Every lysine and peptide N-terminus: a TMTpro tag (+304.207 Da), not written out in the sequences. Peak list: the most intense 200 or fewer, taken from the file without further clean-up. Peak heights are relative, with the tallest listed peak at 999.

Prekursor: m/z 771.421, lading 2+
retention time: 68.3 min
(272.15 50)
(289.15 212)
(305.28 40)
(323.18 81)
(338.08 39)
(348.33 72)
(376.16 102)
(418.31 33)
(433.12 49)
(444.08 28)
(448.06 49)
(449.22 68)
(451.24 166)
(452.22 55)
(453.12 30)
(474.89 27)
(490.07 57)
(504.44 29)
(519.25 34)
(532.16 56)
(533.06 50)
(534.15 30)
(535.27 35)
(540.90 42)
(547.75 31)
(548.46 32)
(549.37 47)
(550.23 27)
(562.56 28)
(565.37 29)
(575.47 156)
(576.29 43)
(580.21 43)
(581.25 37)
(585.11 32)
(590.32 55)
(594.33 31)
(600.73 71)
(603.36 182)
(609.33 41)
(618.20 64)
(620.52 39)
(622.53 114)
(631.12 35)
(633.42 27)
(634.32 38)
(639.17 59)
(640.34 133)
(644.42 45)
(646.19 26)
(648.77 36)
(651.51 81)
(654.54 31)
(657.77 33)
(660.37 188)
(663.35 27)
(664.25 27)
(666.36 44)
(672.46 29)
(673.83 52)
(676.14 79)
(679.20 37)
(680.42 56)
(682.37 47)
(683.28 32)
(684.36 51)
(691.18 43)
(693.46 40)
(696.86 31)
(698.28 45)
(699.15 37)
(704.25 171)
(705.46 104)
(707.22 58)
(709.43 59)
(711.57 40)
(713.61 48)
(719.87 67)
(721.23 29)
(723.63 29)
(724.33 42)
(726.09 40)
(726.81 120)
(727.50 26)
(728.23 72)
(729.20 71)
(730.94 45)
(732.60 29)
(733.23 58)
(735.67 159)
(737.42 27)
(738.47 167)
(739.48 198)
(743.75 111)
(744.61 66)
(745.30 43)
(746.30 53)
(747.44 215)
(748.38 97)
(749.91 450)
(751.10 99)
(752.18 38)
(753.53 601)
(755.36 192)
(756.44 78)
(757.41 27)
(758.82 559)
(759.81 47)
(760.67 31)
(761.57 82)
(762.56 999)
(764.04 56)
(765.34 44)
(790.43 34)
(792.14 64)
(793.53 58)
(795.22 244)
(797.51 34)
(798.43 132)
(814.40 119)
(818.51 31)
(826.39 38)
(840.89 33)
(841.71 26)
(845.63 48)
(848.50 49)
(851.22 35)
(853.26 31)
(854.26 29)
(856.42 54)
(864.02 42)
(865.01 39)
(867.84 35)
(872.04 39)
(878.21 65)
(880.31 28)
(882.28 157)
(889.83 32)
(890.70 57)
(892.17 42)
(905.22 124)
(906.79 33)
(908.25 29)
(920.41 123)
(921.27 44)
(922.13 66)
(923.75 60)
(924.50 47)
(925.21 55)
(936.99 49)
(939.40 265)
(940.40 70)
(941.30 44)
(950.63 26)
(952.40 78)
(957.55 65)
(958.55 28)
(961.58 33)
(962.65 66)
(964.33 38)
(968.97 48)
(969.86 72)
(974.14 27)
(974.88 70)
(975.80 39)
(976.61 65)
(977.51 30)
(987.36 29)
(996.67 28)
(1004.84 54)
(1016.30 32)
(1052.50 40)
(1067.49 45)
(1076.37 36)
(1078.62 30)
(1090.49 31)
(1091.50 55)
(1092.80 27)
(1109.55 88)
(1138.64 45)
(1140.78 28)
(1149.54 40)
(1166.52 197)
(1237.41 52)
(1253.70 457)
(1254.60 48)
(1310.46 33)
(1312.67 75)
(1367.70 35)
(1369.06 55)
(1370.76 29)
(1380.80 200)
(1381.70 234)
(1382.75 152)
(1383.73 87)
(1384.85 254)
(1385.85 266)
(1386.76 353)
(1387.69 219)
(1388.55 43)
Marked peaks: 289.15 [y2 +NR], 882.28 [y8], 939.40 [y9 +G], 1052.50 [y10 +L], 1109.55 [y11 +G], 1166.52 [y12 +G], 376.16 [b1 +A], 603.36 [b4 +GGL], 660.37 [b5 +G], 814.40 [b7 +PG], 1138.64 [b10 +PNL], 1253.70 [b11 +D], 1367.70 [b12 +N], 1091.50 [y11-H2O], 739.48 [b6-H2O], 762.56 [parent-H2O²⁺], 940.40 [y9 isotope], 1254.60 [b11 isotope]
Potential peptides:
1. AGGLGPGPNLDNR: secure
Calculated mass: 1540.8282 Da | Matched intensity: 21% | Source protein: Decreased expression in renal and prostate cancer protein (Derpc, P0CG14) | Organism: Mus musculus | Measured neutral mass: 1540.827 Da | Stretches of unproven order: P6-G7, P8-L10

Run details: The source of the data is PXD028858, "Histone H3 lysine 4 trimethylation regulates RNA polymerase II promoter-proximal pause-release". The sample is from Mus musculus. Recorded for this sample: strain: E14 embryonic stem cells, DPY30-mAID; material: cells; extract: immunoprecipitate; mixed conditions: vehicle (DMSO) 0 h and auxin 8 h; anti-RNA polymerase II and IgG control pull-downs. The protease used was trypsin. Instrument: Orbitrap Fusion Lumos; fragmentation: CID. Fragment tolerance: 0.5 m/z.